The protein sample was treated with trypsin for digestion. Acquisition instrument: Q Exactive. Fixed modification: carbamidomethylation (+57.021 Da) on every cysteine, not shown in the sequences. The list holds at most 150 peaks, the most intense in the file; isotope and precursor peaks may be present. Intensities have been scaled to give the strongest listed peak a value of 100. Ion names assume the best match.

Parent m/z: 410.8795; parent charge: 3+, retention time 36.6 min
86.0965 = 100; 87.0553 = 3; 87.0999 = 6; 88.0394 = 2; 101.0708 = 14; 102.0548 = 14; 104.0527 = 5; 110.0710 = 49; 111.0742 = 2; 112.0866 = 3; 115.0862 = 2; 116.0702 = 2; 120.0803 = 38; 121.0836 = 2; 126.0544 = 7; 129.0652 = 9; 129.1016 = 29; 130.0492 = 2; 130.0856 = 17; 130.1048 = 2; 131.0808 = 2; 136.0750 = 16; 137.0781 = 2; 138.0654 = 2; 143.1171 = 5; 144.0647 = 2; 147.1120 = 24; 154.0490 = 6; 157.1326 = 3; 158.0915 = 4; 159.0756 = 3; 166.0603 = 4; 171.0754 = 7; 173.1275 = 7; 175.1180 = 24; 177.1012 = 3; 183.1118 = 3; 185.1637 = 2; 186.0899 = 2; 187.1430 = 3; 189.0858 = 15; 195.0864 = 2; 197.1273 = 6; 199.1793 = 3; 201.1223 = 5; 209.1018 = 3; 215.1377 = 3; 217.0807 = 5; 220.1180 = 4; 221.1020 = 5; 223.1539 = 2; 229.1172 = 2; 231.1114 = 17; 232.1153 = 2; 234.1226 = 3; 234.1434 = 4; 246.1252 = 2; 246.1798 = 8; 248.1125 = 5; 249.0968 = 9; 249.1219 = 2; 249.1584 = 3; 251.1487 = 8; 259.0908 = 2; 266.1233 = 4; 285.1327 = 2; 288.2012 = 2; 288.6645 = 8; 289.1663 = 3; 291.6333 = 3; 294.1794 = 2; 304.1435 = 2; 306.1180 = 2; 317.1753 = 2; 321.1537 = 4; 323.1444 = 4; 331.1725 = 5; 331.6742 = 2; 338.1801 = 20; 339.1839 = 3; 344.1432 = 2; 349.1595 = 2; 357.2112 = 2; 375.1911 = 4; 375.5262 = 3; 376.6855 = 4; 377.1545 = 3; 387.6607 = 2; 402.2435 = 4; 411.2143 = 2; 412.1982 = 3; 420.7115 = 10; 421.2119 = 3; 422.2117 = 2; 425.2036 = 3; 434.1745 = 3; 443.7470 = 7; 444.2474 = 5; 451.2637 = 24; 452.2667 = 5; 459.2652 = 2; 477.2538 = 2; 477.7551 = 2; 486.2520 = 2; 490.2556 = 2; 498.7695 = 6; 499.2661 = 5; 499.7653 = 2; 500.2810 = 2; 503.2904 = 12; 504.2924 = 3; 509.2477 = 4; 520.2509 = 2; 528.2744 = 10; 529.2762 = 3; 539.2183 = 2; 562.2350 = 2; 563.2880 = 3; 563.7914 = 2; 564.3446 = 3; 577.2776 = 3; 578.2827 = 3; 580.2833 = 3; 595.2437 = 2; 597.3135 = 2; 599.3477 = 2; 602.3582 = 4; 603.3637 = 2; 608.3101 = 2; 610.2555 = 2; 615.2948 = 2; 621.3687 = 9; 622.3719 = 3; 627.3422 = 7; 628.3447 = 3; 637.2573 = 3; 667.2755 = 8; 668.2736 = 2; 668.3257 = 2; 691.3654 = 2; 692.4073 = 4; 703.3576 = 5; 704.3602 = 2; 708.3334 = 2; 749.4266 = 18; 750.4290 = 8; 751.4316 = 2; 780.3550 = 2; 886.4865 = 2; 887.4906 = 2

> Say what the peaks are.
175.1180 -> y1; 338.1801 -> y2; 451.2637 -> y3; 564.3446 -> y4; 621.3687 -> y5; 692.4073 -> y6; 749.4266 -> y7; 886.4865 -> y8; 443.7470 -> y8²⁺; 217.0807 -> b2; 539.2183 -> b5; 610.2555 -> b6; 667.2755 -> b7; 780.3550 -> b8; 158.0915 -> y1-NH3; 321.1537 -> y2-NH3; 563.2880 -> y10-H2O²⁺; 189.0858 -> a2; 129.0652 -> internal GA; 195.0864 -> internal HG; 266.1233 -> internal QH; 323.1444 -> internal QHG; 86.0965 -> Imm-L/I; 101.0708 -> Imm-Q; 102.0548 -> Imm-E; 110.0710 -> Imm-H; 112.0866 -> Imm-R-NH3; 136.0750 -> Imm-Y; 87.0999 -> Imm-L/I+i; 111.0742 -> Imm-H+i; 137.0781 -> Imm-Y+i; 339.1839 -> y2+i; 444.2474 -> y8²⁺+i; 452.2667 -> y3+i; 563.7914 -> y10-H2O²⁺+i; 622.3719 -> y5+i; 668.2736 -> b7+i; 750.4290 -> y7+i; 751.4316 -> y7+2i; 887.4906 -> y8+i

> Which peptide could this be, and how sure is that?
SEQHGAGLLYR 99%
Probable second peptide in the scan: LREEVVTNIR (3+), giving 288.2012 -> y2; 402.2435 -> y3; 503.2904 -> y4; 528.2744 -> b4; 602.3582 -> y5; 627.3422 -> b5